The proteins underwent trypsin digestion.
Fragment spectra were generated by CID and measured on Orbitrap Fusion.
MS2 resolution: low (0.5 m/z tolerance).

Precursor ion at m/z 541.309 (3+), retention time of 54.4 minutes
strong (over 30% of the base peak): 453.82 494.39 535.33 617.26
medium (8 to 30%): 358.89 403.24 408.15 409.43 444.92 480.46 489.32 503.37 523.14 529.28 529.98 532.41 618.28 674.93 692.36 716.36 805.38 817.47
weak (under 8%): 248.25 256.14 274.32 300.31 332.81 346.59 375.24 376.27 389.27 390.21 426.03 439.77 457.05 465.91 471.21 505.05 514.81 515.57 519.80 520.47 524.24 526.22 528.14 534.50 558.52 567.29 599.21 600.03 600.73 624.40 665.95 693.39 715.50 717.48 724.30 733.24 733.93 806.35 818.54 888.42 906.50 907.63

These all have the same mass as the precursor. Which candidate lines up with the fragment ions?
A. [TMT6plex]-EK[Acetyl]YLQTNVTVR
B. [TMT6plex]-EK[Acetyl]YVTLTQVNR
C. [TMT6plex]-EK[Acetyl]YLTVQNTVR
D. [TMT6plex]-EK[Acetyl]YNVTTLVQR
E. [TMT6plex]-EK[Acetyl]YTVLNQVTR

C ([TMT6plex]-EK[Acetyl]YLTVQNTVR). The matched b and y ions number 14 for A, 9 for B, 21 for C, 11 for D and 10 for E.

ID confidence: 99%
Ion assignments: [(358.89, "y6²⁺"), (375.24, "y3"), (403.24, "b4²⁺"), (409.43, "y7²⁺"), (444.92, "b5-H2O²⁺"), (453.82, "b5²⁺"), (465.91, "y8²⁺"), (471.21, "y4-H2O"), (489.32, "y4"), (494.39, "b6-H2O²⁺"), (503.37, "b6²⁺"), (529.28, "b2"), (535.33, "precursor-H2O³⁺"), (567.29, "b7²⁺"), (617.26, "y5"), (618.28, "y5 13C"), (674.93, "b9²⁺"), (692.36, "b3"), (693.39, "b3 13C"), (716.36, "y6"), (717.48, "y6 13C"), (805.38, "b4"), (806.35, "b4 13C"), (817.47, "y7"), (818.54, "y7 13C"), (906.50, "b5"), (907.63, "b5 13C")]